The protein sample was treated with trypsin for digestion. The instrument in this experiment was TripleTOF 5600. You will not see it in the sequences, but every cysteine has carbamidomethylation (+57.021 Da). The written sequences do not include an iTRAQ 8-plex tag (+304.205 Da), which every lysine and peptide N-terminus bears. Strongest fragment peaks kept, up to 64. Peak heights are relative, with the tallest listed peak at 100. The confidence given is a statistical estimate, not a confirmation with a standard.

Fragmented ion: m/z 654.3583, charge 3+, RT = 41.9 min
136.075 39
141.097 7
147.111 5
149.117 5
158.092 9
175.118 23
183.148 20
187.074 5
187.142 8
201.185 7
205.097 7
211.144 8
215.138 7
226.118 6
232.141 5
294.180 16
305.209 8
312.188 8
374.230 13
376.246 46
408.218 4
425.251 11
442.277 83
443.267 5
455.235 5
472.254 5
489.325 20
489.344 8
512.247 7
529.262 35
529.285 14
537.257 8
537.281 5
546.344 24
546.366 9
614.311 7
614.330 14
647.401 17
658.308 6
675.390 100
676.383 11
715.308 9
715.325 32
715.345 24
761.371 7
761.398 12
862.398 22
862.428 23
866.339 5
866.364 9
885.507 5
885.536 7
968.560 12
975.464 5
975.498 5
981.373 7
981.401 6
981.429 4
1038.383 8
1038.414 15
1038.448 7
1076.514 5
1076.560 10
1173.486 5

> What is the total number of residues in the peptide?
Residues: 16.

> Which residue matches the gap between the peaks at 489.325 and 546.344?
Difference 57.019, in line with glycine (G) (residue mass 57.021).

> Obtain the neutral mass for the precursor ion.
Neutral mass: 1960.053 Da; formula: (m/z − 1.00728) × 3.

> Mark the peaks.
y_1 175.118
y_4 472.254
y_5 529.262
y_6 658.308
y_7 715.345
y_8 862.398
y_9 975.498
y_10 1076.514
b_1 376.246
b_2 489.325
b_3 546.344
b_4 675.390
b_6 885.536
y_1-NH3 158.092
y_5-NH3 512.247
b_7-H2O 968.560
a_4 647.401
GPA internal 226.118
PIT-H2O internal 294.180
PIT internal 312.188
whole tag 305.209

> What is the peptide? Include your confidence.
ALGEPITLFGEGPAER
Probability correct: 99%

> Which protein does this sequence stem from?
Pre-mRNA splicing tri-snRNP complex factor PRPF4 (PRPF4, A0ABI7XRI9), residues 204 to 219.

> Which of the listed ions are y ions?
y1, y4, y5, y6, y7, y8, y9 and y10.